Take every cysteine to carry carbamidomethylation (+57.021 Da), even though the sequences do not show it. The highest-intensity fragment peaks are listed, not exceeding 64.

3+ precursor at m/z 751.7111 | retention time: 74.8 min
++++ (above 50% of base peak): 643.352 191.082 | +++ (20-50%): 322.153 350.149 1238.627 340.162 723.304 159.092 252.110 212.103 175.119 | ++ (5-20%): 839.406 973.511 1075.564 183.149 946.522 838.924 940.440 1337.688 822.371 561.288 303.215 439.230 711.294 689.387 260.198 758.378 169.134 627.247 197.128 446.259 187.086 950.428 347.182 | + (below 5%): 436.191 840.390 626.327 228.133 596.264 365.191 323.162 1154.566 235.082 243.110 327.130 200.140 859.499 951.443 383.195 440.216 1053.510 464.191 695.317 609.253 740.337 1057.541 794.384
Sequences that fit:
- YWLNPNQVYESGLKDGELK - 0.99
Mods: none; Molecular formula: C103H153N25O32; Monoisotopic mass: 2252.1113 Da; Error: +0.1 ppm; Share of listed intensity explained: 38%; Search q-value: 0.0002; Measured neutral mass: 2252.111 Da
Annotated peaks: 159.09 -> Imm-W, 260.20 -> y2, 322.15 -> a2, 340.16 -> int PNQ, 350.15 -> b2, 439.23 -> int LNPN, 446.26 -> y4, 561.29 -> y5, 689.39 -> y6, 838.92 -> y15++, 859.50 -> y8, 946.52 -> y9, 1057.54 -> y10-H2O, 1075.56 -> y10, 1238.63 -> y11, 1337.69 -> y12

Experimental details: The biological material was derived from Arabidopsis thaliana. Sample details: strain: Col-0; material: roots; treatment: naphthyl acetic acid; dose: 5 µM; time: 3 days after treatment (17 days growth); medium: 0.3x Murashige and Skoog, 1% sucrose, liquid; extract: anti-GFP co-immunoprecipitation of crosslinked microsomes. Protease for the digest: trypsin. Run on Q Exactive.